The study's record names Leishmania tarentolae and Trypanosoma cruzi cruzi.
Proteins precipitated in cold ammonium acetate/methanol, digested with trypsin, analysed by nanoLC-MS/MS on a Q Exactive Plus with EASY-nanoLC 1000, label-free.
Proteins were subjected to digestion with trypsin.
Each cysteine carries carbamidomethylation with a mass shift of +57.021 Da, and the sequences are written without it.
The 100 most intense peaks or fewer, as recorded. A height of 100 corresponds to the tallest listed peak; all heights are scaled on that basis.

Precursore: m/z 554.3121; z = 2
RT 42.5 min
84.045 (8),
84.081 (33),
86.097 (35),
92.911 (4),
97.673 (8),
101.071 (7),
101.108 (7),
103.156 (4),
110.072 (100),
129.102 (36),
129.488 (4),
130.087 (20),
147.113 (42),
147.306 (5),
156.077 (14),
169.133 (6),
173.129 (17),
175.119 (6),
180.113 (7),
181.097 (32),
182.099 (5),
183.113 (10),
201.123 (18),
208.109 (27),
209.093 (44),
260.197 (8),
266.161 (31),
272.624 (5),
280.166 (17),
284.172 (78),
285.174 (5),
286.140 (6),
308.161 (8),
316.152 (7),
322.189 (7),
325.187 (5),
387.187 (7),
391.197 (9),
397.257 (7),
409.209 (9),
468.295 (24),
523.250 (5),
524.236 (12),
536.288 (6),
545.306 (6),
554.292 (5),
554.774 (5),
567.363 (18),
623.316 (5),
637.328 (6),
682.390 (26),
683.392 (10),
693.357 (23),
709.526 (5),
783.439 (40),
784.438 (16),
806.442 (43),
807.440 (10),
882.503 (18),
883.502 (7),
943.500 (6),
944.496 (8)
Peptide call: QPVTDVAIHK 0.99
PTMs: none
Formula: C49H82N14O15
Calculated mass: 1106.6084 Da
Error: +1.1 ppm
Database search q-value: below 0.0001
Source protein: Uncharacterized protein (LtaPh_1706900, A0A640KEJ8)
Location: 318-327
Assignments:
Q-NH3 immonium 84.045
K-NH3 immonium 84.081
L/I immonium 86.097
a_1 101.071
K immonium 101.108
H immonium 110.072
y_1-H2O 129.102
y_1-NH3 130.087
y_1 147.113
internal VT-CO 173.129
internal VT-H2O 183.113
internal VT 201.123
b_2-H2O 208.109
b_2-NH3 209.093
y_2-H2O 266.161
y_2 284.172
y_2 M+1 285.174
internal DVA 286.140
b_3-NH3 308.161
internal VTD 316.152
internal AIH 322.189
b_3 325.187
internal TDVA 387.187
y_3 397.257
b_4-NH3 409.209
y_4 468.295
b_5-H2O 523.250
b_5-NH3 524.236
precursor-H2O++ 545.306
y_5 567.363
y_6 682.390
y_6 M+1 683.392
b_7-H2O 693.357
y_7 783.439
y_7 M+1 784.438
b_8-H2O 806.442
b_8-H2O M+1 807.440
y_8 882.503
y_8 M+1 883.502
b_9-H2O 943.500